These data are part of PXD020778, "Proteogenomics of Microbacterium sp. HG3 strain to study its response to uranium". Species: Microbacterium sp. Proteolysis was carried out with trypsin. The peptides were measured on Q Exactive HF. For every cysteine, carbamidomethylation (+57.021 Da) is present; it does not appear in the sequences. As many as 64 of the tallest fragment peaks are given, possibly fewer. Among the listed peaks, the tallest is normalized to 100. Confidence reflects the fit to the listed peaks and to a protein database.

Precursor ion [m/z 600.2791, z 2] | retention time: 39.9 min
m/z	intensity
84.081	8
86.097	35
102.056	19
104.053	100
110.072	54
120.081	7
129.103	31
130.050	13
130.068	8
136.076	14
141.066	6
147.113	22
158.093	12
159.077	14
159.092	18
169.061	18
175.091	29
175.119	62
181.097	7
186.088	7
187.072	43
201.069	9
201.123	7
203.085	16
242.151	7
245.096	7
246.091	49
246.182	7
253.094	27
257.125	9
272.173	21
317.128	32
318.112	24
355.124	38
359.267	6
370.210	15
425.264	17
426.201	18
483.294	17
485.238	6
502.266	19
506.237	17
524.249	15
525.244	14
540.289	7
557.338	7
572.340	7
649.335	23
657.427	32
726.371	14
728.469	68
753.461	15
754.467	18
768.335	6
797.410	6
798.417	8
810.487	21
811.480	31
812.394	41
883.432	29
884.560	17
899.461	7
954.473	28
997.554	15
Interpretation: MNAAYFPTER (99%)
Monoisotopic mass: 1198.5441 Da
Mass error: -0.4 ppm
Matched intensity: 34%
Bonds covered: 6 of 9
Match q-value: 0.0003
Precursor neutral mass: 1198.544 Da
Peak identities: y1 (175.119), y4 (502.266), y5 (649.335), y6 (812.394), y7 (883.432), y8 (954.473), b2 (246.091), b3 (317.128), y1-NH3 (158.093), y4-NH3 (485.238), int NAA (257.125), Imm-E (102.056), Imm-M (104.053), Imm-F (120.081), Imm-Y (136.076)
Probable co-eluting peptide: EGEGVAAQVLVK, charge 2, m/z 600.34; its peaks: y1 (147.113), b2 (187.072), y2 (246.182), y3 (359.267), y6 (657.427), y7 (728.469), y9 (884.560)